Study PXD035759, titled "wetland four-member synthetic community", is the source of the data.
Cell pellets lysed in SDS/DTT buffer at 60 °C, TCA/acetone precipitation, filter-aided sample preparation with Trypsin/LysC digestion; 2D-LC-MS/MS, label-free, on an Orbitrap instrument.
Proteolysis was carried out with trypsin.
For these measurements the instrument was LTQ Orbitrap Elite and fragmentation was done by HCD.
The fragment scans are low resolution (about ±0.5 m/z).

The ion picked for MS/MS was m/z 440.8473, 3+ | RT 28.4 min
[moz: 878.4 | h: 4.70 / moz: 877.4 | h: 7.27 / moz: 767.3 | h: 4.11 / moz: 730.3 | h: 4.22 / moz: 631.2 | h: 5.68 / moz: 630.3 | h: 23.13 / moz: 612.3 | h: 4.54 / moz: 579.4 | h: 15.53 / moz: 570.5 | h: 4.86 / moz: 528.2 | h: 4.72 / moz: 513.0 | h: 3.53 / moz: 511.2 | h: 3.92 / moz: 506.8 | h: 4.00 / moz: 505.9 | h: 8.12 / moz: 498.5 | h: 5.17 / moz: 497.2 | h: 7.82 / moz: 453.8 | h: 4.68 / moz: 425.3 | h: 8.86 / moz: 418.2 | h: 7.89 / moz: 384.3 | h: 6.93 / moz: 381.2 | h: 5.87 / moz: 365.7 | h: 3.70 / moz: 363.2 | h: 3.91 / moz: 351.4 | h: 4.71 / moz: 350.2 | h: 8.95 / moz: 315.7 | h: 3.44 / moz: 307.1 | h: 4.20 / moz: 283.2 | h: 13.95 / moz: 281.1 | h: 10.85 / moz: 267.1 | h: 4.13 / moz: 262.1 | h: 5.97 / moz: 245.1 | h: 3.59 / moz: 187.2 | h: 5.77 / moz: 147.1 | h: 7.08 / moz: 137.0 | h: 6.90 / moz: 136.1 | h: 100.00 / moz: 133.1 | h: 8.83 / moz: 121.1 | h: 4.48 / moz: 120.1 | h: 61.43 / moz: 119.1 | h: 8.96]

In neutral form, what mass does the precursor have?
M = (m/z − 1.00728) × 3 = 1319.520 Da.

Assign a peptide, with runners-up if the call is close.
YFNEHPDHFD
Conf.: 99%

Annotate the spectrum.
120.1 immonium F, 136.1 immonium Y, 267.1 y4(2+), 281.1 y2, 283.2 a2, 315.7 y5(2+), 384.3 y6(2+), 418.2 y3, 425.3 b3, 505.9 y8(2+), 579.4 y9(2+), 612.3 y5-H2O, 630.3 y5, 631.2 y5 isotope, 767.3 y6